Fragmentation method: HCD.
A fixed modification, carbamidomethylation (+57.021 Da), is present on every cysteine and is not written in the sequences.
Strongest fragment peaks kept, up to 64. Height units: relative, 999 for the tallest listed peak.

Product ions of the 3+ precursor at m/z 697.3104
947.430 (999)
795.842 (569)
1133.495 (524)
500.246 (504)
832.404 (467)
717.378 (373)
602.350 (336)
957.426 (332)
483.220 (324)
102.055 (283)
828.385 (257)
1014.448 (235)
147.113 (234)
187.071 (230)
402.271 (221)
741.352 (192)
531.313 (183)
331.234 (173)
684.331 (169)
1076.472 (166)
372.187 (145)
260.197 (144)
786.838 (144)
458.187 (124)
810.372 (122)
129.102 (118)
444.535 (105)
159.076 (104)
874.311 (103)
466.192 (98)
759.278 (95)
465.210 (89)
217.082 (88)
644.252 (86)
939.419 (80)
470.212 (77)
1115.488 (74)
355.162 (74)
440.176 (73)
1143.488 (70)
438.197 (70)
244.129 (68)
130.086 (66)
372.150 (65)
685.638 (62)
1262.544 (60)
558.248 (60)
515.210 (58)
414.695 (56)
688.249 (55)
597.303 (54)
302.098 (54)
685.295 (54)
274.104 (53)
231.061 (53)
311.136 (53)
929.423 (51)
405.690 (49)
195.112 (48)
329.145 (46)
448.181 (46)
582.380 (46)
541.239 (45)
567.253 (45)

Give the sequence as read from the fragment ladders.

Taking the precursor at m/z 697.3104 with its charge of 3+, we get a neutral mass of 2088.909 Da.

y series, C-terminal end first, starting from the mass of water plus a proton (19.018):
y1 147.113: +128.095 = K
y2 260.197: +113.084 = L/I
y3 331.234: +71.037 = A
y4 402.271: +71.037 = A
y5 531.313: +129.042 = E
y6 602.350: +71.037 = A
y7 717.378: +115.028 = D
y8 832.404: +115.026 = D
y9 947.430: +115.026 = D
y10 1076.472: +129.042 = E
y11 1133.495: +57.023 = G
y12 1262.544: +129.049 = E
Whole peptide (MH+) minus the last y ion: 827.37 = a gap, not read here

Start at 1.007 (a proton) and follow the b series from the N-terminus:
b2 244.129: +243.122 = tentatively D + K, or R + S, order unknown
b3 372.187: +128.058 = Q
b4 500.246: +128.059 = Q
b5 597.303: +97.057 = P
b6 684.331: +87.028 = S
b7 741.352: +57.021 = G
b8 828.385: +87.033 = S
b9 957.426: +129.041 = E
b10 1014.448: +57.022 = G
b11 1143.488: +129.040 = E

Reading, N- to C-terminus: {243.122}QQPSGSEGEDDDAEAALK (unresolved stretches are given as masses). Mass does not tell L from I, so L stands for either.

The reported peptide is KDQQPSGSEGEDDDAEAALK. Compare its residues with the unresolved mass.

KD accounts for the 243.122 gap (calc. 243.122).
Total: 2088.908 Da calculated, 2088.909 Da from the precursor.

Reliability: 99%
Assignments:
immonium E: 102.06
y1-H2O: 129.10
y1-NH3: 130.09
y1: 147.11
int. EG-CO: 159.08
int. EG: 187.07
int. SE: 217.08
int. DD: 231.06
b2: 244.13
y2: 260.20
int. GSE: 274.10
int. GED: 302.10
int. PSGS: 329.15
y3: 331.23
b3-NH3: 355.16
int. DQQ: 372.15
b3: 372.19
y4: 402.27
b8-H2O++: 405.69
b8++: 414.70
int. PSGSE: 458.19
y9-H2O++: 465.21
b9-H2O++: 470.21
b4-NH3: 483.22
b4: 500.25
int. PSGSEG: 515.21
y5: 531.31
y11-H2O++: 558.25
y11++: 567.25
b5: 597.30
y6: 602.35
b6: 684.33
y7: 717.38
b7: 741.35
y16-H2O++: 786.84
y16++: 795.84
b8-H2O: 810.37
b8: 828.39
y8: 832.40
y9-H2O: 929.42
b9-H2O: 939.42
y9: 947.43
b9: 957.43
b10: 1014.45
y10: 1076.47
y11-H2O: 1115.49
y11: 1133.50
b11: 1143.49
y12: 1262.54